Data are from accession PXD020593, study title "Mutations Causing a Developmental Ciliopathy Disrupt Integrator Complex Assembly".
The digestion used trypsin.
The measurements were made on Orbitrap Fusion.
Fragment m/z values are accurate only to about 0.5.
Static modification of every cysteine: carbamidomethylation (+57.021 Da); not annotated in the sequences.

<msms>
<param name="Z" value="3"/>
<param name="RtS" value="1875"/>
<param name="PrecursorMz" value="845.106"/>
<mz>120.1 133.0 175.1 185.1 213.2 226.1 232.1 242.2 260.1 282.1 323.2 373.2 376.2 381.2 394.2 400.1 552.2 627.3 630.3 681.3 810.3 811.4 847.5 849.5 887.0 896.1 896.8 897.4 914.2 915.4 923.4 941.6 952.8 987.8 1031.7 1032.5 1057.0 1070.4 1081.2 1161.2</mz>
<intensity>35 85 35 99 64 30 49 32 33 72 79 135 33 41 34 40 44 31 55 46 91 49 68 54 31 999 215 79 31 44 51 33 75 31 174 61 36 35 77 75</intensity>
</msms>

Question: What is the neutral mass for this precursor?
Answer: 2532.296 Da, i.e. (m/z − 1.00728) × 3.

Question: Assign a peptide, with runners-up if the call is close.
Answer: VLCVSALPPKAPDDFIEETLYR
P(correct): 0.99

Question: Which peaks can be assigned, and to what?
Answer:
896.1: y15^2
1031.7: y18^2
373.2: b3
185.1: a2
810.3: y6
1081.2: y19^2
1161.2: y20^2
847.5: y14^2
213.2: b2
630.3: b6
923.4: y7
811.4: y6 iso1
681.3: y5
552.2: y4
120.1: imm F
175.1: y1
1070.4: y8
887.0: y15-18^2
226.1: y3^2

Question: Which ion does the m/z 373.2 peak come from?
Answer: The signal at m/z 373.2 is annotated b3: the first 3 residues (VLC), charge 1+.